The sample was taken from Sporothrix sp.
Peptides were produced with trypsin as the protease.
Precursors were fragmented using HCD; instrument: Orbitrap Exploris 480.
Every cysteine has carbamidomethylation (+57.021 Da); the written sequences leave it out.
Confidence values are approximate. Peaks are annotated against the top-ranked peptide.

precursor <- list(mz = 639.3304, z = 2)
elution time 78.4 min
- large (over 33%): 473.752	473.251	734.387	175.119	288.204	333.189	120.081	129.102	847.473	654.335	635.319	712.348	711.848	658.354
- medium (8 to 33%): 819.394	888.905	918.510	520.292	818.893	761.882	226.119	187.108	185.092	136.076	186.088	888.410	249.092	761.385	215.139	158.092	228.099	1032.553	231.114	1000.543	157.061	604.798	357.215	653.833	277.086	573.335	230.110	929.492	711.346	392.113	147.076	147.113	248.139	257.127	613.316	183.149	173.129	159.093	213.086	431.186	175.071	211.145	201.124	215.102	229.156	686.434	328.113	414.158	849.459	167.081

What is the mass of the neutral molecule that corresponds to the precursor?
Evaluating 2 × (m/z − 1.00728) gives 1276.646 Da.

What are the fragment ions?
147.076 → a2
157.061 → b2-18
158.092 → y1-17
175.071 → b2
175.119 → y1
228.099 → b3-18
257.127 → int. ANA
414.158 → b5-17
431.186 → b5
520.292 → y4
635.319 → y5
734.387 → y6
847.473 → y7
918.510 → y8
1032.553 → y9

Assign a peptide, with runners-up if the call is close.
SSANALVDTLMR 99%